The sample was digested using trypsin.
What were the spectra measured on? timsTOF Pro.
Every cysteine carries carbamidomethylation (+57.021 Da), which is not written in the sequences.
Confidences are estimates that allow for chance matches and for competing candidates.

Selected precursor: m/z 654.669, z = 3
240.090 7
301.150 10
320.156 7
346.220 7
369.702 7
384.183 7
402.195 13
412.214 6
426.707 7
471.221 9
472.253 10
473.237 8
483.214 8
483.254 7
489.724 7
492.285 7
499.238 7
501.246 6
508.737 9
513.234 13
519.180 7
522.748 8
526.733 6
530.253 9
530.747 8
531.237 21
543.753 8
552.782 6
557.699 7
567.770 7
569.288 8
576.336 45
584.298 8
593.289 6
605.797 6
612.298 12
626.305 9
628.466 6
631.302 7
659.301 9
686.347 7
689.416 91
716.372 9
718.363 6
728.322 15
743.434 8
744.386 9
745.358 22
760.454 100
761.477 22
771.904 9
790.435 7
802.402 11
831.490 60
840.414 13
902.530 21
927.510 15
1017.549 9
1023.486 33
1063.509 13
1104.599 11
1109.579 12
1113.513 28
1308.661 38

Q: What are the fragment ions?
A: y5 = 576.34, y6 = 689.42, y7 = 760.45, y8 = 831.49, y9 = 902.53, y10 = 1017.55, y11 = 1104.60, b3 = 301.15, b4 = 402.20, b5 = 530.25, b6 = 631.30, b8 = 745.36, y7-NH3 = 743.43, y16-H2O^2+ = 771.90, b4-H2O = 384.18, b5-NH3 = 513.23, b8-NH3 = 728.32, b9-H2O = 840.41, b12-H2O = 1113.51

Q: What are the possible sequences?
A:
  ATQTQTGGLSDAAALTNTLK (confident)